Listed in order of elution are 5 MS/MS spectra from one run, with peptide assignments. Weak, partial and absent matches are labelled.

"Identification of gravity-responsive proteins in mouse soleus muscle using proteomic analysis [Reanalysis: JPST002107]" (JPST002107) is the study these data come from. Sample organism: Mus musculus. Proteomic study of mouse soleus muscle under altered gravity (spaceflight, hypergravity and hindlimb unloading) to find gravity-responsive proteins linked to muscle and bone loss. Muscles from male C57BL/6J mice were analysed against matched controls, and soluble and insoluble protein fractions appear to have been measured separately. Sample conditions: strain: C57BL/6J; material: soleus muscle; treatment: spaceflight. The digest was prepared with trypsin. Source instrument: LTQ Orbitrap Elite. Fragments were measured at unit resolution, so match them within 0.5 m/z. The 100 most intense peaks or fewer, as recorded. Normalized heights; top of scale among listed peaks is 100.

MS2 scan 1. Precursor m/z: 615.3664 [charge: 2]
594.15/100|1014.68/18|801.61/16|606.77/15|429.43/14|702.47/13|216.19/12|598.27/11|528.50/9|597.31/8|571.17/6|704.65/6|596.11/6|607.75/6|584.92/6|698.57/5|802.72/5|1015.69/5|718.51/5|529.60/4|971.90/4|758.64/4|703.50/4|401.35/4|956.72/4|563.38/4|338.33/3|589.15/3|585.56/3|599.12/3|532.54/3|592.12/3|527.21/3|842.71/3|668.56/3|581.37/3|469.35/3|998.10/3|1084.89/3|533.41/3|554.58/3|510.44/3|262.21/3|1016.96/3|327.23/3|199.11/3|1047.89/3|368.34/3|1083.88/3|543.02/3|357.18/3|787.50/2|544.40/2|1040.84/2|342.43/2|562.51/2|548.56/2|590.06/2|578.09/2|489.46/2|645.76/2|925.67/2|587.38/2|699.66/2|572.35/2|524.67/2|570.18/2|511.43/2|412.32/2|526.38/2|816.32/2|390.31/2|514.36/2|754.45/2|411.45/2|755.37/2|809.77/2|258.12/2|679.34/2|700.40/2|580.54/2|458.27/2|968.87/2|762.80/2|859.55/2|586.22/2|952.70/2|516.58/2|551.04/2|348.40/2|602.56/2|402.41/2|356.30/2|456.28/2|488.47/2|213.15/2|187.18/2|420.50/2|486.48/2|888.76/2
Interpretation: SKGGVVGIK[+43.0058]VDK
Probability: 85%
Next best: none found
Peaks accounted for: 1014.68 -> y(10), 801.61 -> y(7), 606.77 -> precursor-H2O++, 429.43 -> b(5), 702.47 -> y(6), 216.19 -> b(2), 528.50 -> b(6), 698.57 -> b(8), 802.72 -> y(7) isotope, 1015.69 -> y(10) isotope, 529.60 -> b(6) isotope, 703.50 -> y(6) isotope, 585.56 -> b(7), 532.54 -> y(4), 510.44 -> b(6)-H2O, 262.21 -> y(2), 199.11 -> b(2)-NH3, 699.66 -> b(8) isotope, 412.32 -> b(5)-NH3

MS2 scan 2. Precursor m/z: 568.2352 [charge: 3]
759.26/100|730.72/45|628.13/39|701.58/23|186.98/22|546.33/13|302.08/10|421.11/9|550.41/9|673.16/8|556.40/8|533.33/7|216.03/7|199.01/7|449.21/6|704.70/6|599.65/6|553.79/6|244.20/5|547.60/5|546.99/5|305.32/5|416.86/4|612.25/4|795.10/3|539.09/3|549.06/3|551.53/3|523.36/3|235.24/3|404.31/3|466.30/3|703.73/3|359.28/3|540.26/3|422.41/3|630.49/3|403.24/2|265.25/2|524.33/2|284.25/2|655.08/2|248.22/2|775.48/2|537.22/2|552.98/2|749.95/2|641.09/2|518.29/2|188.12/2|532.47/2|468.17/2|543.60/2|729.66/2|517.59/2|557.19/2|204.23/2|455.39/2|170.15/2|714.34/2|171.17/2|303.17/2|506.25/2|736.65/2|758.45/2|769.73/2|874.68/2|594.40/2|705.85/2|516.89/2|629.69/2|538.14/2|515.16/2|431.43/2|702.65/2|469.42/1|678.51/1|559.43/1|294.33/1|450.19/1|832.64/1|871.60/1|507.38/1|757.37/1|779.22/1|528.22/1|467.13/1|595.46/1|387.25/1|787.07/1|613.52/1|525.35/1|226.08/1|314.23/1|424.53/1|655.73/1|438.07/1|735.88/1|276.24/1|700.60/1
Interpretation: GEDFYC[+57.0215]VTC[+57.0215]H[+57.0215]ETK
Probability: 55%
Next best: GEDFYC[+57.0215]VTC[+57.0215]HE[+57.0215]TK (15%); GEDFYC[+57.0215]VTC[+57.0215]HETK[+57.0215] (5%)
The site of the modification is ambiguous.
Peaks accounted for, assuming the first: 759.26 -> y(11)++, 628.13 -> y(9)++, 701.58 -> y(10)++, 186.98 -> b(2), 546.33 -> y(8)++, 302.08 -> b(3), 421.11 -> a(4), 449.21 -> b(4), 416.86 -> y(6)++, 612.25 -> b(5), 466.30 -> y(7)++, 248.22 -> y(2), 450.19 -> b(4) isotope

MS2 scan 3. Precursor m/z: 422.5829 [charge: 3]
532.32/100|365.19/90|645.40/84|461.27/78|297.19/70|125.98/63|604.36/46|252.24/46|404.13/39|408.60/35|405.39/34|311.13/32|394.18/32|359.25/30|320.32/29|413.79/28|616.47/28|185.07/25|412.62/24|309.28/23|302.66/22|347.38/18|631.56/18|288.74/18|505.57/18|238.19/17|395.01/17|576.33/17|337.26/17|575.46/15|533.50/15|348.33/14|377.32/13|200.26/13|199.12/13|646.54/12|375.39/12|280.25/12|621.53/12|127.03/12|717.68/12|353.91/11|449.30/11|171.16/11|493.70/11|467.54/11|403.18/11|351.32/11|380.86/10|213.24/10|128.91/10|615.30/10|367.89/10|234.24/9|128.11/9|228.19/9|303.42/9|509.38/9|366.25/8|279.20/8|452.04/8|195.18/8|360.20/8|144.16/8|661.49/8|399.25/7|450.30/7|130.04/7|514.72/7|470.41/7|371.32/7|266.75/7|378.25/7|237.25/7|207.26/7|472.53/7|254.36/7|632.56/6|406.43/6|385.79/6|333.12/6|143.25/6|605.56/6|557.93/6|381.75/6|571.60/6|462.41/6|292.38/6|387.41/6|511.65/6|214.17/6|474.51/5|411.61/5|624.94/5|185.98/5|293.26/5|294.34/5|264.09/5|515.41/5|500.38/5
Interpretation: no peptide assigned

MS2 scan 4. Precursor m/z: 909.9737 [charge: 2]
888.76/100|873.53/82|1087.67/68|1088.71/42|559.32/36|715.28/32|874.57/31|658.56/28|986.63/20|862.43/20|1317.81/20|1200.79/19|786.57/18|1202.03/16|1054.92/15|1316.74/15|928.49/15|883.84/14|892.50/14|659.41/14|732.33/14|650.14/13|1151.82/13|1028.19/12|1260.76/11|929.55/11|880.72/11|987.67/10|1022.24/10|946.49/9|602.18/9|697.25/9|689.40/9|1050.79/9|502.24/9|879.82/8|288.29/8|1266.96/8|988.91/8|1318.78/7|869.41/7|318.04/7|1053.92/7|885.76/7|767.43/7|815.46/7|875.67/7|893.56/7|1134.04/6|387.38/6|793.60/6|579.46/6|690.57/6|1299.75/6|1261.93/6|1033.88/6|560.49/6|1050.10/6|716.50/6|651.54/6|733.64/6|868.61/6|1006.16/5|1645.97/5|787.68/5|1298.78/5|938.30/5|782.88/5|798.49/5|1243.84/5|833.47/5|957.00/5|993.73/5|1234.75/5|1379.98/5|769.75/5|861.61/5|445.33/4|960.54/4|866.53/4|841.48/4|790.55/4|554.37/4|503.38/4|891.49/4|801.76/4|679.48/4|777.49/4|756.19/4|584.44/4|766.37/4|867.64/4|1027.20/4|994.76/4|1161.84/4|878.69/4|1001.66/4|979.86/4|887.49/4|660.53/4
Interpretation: TGEC[+57.0215]K[+43.0058]ITLSQVGDVLR
Probability: 80%
Next best: [+43.0058]-TGEC[+57.0215]KITLSQVGDVLR (5%)
The site of the modification is ambiguous.
Peaks accounted for, assuming the first: 873.53 -> y(8), 1087.67 -> y(10), 1088.71 -> y(10) isotope, 559.32 -> y(5), 715.28 -> b(6)-NH3, 874.57 -> y(8) isotope, 658.56 -> y(6), 986.63 -> y(9), 1317.81 -> b(12), 1200.79 -> y(11), 786.57 -> y(7), 928.49 -> b(8)-H2O, 659.41 -> y(6) isotope, 732.33 -> b(6), 1260.76 -> b(11), 987.67 -> y(9) isotope, 946.49 -> b(8), 602.18 -> b(5)-NH3, 502.24 -> y(4), 288.29 -> y(2) or b(3), 1318.78 -> b(12) isotope, 815.46 -> b(7)-H2O, 387.38 -> y(3), 1299.75 -> b(12)-H2O, 1261.93 -> b(11) isotope, 560.49 -> y(5) isotope, 787.68 -> y(7) isotope, 833.47 -> b(7)

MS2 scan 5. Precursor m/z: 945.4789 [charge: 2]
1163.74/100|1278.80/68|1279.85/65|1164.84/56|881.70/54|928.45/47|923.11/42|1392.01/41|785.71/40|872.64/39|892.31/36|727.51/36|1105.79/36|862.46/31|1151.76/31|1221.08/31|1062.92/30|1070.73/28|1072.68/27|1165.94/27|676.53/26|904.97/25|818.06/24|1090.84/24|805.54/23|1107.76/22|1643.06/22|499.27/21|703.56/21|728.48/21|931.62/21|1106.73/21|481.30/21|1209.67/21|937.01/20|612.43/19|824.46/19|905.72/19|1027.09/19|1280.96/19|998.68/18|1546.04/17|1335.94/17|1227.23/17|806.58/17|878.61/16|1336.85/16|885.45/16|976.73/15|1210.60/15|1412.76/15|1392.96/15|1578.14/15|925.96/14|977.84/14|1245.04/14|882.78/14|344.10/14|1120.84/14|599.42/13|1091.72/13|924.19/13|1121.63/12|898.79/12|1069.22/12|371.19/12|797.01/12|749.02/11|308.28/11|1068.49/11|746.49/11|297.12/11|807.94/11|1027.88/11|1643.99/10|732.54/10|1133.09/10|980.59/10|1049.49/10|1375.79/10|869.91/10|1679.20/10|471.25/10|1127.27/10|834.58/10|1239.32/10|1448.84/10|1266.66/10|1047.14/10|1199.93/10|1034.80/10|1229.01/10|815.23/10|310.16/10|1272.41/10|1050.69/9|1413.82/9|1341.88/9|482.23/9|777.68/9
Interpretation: [+57.0215]-APSWIDTGLSEMRLEK
Probability: 90%
Next best: none found
Peaks accounted for: 1163.74 -> y(10), 1278.80 -> y(11), 1279.85 -> y(11) isotope, 1164.84 -> y(10) isotope, 881.70 -> y(15)++, 1392.01 -> y(12), 872.64 -> b(15)++ or y(15)-H2O++, 727.51 -> b(6), 676.53 -> y(5), 805.54 -> y(6), 499.27 -> b(4), 728.48 -> b(6) isotope, 481.30 -> b(4)-H2O, 612.43 -> b(5), 998.68 -> b(9), 885.45 -> b(8), 1392.96 -> y(12) isotope, 980.59 -> b(9)-H2O, 482.23 -> b(4)-H2O isotope